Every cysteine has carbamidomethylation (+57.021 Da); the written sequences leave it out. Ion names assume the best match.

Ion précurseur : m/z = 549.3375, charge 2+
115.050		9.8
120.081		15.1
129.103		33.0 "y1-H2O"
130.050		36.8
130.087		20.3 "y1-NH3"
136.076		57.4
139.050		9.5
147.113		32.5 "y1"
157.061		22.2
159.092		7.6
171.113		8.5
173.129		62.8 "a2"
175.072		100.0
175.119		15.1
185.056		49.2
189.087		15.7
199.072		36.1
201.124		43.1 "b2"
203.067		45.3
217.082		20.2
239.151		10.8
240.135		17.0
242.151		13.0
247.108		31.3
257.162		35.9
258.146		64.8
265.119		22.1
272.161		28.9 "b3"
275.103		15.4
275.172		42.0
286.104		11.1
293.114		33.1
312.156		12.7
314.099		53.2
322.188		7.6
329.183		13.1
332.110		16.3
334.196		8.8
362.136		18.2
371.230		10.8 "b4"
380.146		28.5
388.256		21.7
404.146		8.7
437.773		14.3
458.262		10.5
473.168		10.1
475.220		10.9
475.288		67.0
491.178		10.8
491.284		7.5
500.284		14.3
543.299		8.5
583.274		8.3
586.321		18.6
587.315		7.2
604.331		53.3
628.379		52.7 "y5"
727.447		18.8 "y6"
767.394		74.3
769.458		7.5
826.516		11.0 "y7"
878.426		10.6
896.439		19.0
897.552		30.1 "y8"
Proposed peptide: TVAVVPVERK
Est. probability: 99%
Other possibilities: none
Mods: none; Chemical formula: C49H88N14O14; Monoisotopic mass: 1096.6604 Da; Mass error: +0.0 ppm; Matched intensity: 21%; Cleavages seen: 5 of 9; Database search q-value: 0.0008; Source protein: Inner membrane protein CreD (HMPREF0397_1237, D5RDF2); Protein's organism: Fusobacterium nucleatum; Observed mass: 1096.660 Da
Probable second peptide in the scan: DSEYESLQK (2+), giving b2 at 203.067, y2 at 275.172, b3 at 332.110, y3 at 388.256, y4 at 475.288, y5 at 604.331, y6 at 767.394, y7 at 896.439

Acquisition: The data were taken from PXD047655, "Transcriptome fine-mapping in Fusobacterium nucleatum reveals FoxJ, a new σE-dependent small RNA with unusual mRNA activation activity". Sample: Fusobacterium nucleatum subsp. nucleatum ATCC 23726. Sample conditions: strain: ATCC 23726; material: cells; genome: NZ_CP028109.1. The enzyme used for digestion was trypsin. The peptide ions were fragmented by HCD; the mass spectrometer was Orbitrap Fusion.